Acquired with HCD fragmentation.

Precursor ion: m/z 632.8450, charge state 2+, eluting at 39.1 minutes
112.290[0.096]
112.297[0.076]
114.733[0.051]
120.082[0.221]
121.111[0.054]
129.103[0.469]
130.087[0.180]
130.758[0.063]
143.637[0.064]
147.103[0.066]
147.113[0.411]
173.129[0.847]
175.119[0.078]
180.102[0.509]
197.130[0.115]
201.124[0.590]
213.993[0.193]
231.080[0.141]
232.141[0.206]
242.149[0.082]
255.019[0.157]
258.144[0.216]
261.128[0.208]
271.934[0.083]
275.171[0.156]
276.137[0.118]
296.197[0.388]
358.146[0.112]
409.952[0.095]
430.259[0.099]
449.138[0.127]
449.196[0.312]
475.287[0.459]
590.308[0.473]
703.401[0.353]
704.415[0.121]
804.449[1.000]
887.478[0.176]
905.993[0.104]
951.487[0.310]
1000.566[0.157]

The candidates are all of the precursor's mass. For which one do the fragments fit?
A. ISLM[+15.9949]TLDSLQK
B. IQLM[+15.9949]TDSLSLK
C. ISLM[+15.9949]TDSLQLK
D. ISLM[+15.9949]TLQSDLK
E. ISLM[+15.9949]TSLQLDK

A

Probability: 99%
Ions assigned:
m/z 129.103: y(1)-H2O
m/z 130.087: y(1)-NH3
m/z 147.113: y(1)
m/z 173.129: a(2)
m/z 201.124: b(2)
m/z 242.149: int. LQ
m/z 258.144: y(2)-NH3
m/z 261.128: int. LM[+15.9949]
m/z 275.171: y(2)
m/z 296.197: b(3)-H2O
m/z 475.287: y(4)
m/z 590.308: y(5)
m/z 703.401: y(6)
m/z 804.449: y(7)
m/z 951.487: y(8)
m/z 1000.566: y(9)-CH4SO